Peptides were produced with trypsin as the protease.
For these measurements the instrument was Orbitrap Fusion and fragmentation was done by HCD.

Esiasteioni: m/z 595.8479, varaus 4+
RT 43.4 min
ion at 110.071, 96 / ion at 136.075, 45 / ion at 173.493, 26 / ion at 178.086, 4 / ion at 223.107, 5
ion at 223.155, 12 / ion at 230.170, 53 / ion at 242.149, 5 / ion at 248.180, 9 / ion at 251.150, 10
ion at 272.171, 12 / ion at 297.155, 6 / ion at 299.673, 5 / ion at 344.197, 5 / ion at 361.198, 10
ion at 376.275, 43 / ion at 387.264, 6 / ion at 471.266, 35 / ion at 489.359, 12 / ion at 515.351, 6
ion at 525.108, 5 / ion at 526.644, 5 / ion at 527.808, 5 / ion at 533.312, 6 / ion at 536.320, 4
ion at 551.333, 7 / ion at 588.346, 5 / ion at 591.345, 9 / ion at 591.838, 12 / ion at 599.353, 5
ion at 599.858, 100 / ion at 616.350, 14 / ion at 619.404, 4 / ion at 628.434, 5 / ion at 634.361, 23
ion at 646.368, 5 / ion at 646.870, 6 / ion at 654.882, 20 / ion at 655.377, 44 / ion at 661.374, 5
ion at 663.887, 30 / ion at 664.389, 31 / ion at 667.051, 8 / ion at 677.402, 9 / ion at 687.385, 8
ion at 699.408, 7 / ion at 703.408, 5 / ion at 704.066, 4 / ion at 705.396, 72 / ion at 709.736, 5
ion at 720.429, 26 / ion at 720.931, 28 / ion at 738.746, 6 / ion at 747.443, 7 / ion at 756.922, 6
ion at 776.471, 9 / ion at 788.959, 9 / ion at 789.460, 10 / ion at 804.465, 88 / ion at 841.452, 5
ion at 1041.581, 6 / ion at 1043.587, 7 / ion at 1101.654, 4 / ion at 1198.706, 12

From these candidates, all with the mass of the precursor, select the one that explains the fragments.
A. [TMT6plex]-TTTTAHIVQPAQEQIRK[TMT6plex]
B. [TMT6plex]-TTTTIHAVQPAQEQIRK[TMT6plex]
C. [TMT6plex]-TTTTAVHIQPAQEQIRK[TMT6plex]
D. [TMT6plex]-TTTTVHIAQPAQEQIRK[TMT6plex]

It's C: [TMT6plex]-TTTTAVHIQPAQEQIRK[TMT6plex].

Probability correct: 0.99
Peaks accounted for:
immonium H	110.07
internal HI-CO	223.16
intact tag	230.17
internal IQ	242.15
internal HI	251.15
internal QPA	297.16
y1	376.28
y4++	387.26
b7++	471.27
y2-NH3	515.35
b8++	527.81
b3	533.31
y7++	551.33
p-H2O++++	591.35
b9++	591.84
y8++	599.86
b4-H2O	616.35
y3-NH3	628.43
b4	634.36
y9-H2O++	654.88
y9-NH3++	655.38
y9++	663.89
y9++ isotope	664.39
a5	677.40
b5-H2O	687.39
b5	705.40
y10++	720.43
y10++ isotope	720.93
a6	776.47
y11++	788.96
y11++ isotope	789.46
b6	804.47
y7	1101.65
y8	1198.71